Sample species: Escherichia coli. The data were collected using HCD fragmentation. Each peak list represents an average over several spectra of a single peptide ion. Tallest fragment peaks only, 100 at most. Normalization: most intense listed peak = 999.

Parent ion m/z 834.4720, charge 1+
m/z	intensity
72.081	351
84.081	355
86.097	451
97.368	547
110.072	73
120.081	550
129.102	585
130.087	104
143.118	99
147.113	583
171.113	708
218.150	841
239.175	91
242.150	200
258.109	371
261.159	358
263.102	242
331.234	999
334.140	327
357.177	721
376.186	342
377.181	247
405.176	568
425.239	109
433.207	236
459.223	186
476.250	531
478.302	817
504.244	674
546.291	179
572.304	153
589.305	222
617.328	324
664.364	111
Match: VAADFLAK, 99%
PTMs: none
Bonds covered: 6 of 7
Source protein: Aspartate aminotransferase (aspC, P00509)
Location: 109-116
Protein's organism: Escherichia coli
Peak assignments: imm. V 72.081 | imm. K-NH3 84.081 | imm. L/I 86.097 | imm. F 120.081 | y1-H2O 129.102 | a2 143.118 | y1 147.113 | b2 171.113 | y2 218.150 | b3 242.150 | internal-AAD 258.109 | internal-FL 261.159 | internal-DF 263.102 | y3 331.234 | internal-ADF 334.140 | b4 357.177 | internal-DFL 376.186 | internal-AADF 405.176 | a5 476.250 | y4 478.302 | b5 504.244 | b6 617.328 | y6 664.364